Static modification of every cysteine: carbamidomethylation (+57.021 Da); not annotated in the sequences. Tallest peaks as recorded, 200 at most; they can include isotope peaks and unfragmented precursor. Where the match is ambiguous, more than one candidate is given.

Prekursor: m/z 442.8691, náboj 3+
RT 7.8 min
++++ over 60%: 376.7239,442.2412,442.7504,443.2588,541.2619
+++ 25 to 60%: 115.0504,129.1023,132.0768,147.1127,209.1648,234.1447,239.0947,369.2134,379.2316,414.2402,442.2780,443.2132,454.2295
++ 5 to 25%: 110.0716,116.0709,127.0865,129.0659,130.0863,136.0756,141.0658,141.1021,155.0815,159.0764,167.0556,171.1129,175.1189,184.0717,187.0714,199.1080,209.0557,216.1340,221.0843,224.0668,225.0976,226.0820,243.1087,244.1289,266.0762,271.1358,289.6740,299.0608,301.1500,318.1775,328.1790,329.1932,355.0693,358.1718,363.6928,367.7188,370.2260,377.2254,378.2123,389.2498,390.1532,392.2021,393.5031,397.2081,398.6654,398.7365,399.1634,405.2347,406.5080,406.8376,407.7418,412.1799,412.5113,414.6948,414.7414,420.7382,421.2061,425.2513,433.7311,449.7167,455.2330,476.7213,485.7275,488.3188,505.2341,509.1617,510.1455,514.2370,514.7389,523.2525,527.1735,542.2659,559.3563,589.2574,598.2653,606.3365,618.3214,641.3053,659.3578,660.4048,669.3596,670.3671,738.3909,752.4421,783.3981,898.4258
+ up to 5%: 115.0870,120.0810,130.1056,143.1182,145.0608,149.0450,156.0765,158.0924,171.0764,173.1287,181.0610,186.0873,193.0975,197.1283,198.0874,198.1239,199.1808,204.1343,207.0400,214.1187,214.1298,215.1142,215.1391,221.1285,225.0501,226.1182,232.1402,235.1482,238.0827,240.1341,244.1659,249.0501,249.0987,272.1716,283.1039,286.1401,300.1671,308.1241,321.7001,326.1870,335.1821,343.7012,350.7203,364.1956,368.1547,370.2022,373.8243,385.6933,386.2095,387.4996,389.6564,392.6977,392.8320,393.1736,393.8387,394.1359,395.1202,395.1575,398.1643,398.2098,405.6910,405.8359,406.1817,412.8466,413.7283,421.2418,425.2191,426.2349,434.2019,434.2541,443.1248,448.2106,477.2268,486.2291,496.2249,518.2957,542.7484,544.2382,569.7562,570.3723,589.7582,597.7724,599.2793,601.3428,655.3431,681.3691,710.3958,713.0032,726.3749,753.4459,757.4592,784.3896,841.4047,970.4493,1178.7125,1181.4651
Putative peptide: NQGEDK[GG]SGYSK - 99%
Modified residues: a diglycine remnant of ubiquitin on K6 | Chemical formula: C53H83N17O23 | Calculated mass: 1325.5848 Da | Precursor error: +0.5 ppm | Source protein: Beta-1,6-N-acetylglucosaminyltransferase, contains WSC domain (A0A0F7SNL6) | Protein positions: 343-353 | Measured neutral mass: 1325.585 Da
Fragment matches: 129.1023 (y1-H2O) | 130.0863 (y1-NH3) | 130.1056 (y1-H2O M+1) | 136.0756 (immonium Y) | 147.1127 (y1) | 199.1080 (y3^2+) | 215.1142 (a2) | 216.1340 (y2-H2O) | 225.0976 (b2-H2O) | 226.0820 (b2-NH3) | 234.1447 (y2) | 235.1482 (y2 M+1) | 243.1087 (b2) | 271.1358 (y5^2+) | 283.1039 (b3-NH3) | 308.1241 (internal-SGY) | 392.2021 (y6^2+) | 395.1575 (internal-SGYS) | 397.2081 (y3) | 398.2098 (y3 M+1) | 449.7167 (y7^2+) | 454.2295 (y4) | 455.2330 (y4 M+1) | 505.2341 (y8-H2O^2+) | 514.2370 (y8^2+) | 514.7389 (y8^2+ M+1) | 523.2525 (y5-H2O) | 527.1735 (b5-NH3) | 541.2619 (y5) | 542.2659 (y5 M+1) | 542.7484 (y9^2+) | 544.2382 (internal-GEDK[GG]) | 597.7724 (y10-H2O^2+) | 598.2653 (y10-NH3^2+) | 783.3981 (y6) | 898.4258 (y7)

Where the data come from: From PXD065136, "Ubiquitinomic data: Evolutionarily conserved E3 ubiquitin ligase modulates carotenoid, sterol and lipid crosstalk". This sample is of Phaffia rhodozyma origin. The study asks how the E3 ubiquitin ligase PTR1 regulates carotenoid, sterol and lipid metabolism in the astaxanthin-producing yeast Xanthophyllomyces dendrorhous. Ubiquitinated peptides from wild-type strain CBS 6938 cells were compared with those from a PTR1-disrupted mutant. The sample: strain: CBS 6938; genotype: wild type; material: cells; time: 12 h culture; extract: K-ε-GG ubiquitin remnant peptide enrichment. Proteins were proteolysed with trypsin. Fragmentation was carried out by HCD, with Q Exactive HF-X as the instrument.